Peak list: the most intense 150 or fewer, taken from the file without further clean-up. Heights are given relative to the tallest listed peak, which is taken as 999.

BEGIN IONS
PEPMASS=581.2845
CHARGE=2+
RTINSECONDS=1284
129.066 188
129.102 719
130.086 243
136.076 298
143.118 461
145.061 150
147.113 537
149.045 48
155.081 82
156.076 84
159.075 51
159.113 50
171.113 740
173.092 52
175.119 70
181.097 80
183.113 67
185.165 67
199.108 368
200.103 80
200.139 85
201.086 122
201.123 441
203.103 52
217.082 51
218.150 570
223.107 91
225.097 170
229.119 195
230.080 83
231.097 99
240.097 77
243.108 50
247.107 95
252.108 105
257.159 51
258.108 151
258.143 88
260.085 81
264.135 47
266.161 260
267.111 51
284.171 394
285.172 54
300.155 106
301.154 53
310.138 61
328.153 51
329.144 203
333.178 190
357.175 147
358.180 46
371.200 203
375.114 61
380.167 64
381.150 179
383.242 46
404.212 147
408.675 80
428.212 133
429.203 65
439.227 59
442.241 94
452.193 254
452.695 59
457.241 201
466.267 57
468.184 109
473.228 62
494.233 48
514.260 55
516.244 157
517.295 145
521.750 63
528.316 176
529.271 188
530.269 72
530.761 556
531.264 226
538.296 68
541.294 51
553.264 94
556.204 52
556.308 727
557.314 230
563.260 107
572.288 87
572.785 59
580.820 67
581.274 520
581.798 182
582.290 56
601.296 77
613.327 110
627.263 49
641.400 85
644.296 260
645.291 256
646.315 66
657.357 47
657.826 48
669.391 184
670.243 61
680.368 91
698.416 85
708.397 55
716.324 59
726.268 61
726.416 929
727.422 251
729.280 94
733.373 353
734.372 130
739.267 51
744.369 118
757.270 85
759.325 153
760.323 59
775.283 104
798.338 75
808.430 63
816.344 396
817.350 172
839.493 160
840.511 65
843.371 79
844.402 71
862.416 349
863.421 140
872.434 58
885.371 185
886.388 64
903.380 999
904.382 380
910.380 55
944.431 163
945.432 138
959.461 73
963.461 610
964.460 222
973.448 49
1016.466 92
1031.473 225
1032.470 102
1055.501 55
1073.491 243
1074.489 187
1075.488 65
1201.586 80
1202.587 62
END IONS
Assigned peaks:
- y1+ +K, 147.113
- y2+ +A, 218.150
- y3+ +D, 333.178
- y4+ +A, 404.212
- y5+ +L, 517.295
- y7+ +SE, 733.373
- y8+ +E, 862.416
- y9+ +T, 963.461
- y10++ +P, 530.761
- b2+ +TP, 199.108
- b3+ +T, 300.155
- b4+ +E, 429.203
- y1-H2O+, 129.102
- y1-NH3+, 130.086
- y2-H2O+, 200.139
- y2-NH3+, 201.123
- y8-H2O+, 844.402
- y9-H2O++, 473.228
- y10-H2O++, 521.750
- b2-H2O+, 181.097
- b6-H2O+, 627.263
- a2+, 171.113
- internal-ADA, 258.108
- y10++ M+1, 531.264
- y7+ M+1, 734.372
- y8+ M+1, 863.421
- y9+ M+1, 964.460
Sequence: TPTESELADAK 99%
Modifications: none; Calculated mass: 1160.5561 Da; Mass error: -1.4 ppm; Backbone bonds with an ion: 9 of 10; Observed mass: 1160.554 Da; Residues whose order the peaks leave open: S5-E6

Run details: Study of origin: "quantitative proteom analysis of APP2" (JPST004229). Taxonomy: Arabidopsis thaliana. Digestion of the proteins employed trypsin. The mass spectrometer used was Orbitrap Exploris 480, with HCD as the fragmentation method.